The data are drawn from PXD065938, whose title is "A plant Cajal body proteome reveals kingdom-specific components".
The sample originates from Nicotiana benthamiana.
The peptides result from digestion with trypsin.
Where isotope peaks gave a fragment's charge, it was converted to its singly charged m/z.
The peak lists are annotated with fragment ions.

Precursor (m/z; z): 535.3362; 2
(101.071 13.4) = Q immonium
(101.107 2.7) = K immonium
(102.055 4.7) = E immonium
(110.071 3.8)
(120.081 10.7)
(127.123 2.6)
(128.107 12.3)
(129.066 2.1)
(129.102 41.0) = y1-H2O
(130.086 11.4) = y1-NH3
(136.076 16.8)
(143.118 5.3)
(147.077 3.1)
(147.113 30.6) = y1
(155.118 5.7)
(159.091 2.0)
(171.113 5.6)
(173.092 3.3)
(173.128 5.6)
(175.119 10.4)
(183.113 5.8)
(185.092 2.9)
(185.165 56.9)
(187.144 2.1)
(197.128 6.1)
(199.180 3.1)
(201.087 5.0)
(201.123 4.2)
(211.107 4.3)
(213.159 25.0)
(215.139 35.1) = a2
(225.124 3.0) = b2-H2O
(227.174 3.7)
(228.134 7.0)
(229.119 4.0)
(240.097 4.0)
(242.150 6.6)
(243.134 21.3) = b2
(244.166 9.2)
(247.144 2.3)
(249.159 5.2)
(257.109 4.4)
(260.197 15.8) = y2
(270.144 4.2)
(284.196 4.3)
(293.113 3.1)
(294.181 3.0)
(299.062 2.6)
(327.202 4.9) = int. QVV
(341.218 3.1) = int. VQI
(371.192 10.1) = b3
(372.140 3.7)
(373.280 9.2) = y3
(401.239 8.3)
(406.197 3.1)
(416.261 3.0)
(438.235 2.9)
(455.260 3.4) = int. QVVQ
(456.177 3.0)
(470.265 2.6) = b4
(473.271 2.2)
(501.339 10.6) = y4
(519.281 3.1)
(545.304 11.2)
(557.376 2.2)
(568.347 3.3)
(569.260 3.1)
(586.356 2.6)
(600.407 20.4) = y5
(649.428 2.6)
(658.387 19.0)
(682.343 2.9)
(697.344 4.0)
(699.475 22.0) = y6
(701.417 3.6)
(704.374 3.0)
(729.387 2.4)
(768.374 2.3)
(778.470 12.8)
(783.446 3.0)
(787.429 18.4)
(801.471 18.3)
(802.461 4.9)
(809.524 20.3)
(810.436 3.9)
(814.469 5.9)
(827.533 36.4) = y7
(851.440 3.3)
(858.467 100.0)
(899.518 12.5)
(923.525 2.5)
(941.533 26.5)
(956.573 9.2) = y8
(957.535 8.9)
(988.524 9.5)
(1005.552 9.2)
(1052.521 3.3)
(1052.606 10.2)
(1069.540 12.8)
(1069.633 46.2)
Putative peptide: LEQVVQIIK - 99%
Monoisotopic mass: 1068.6543 Da
Error: +3.3 ppm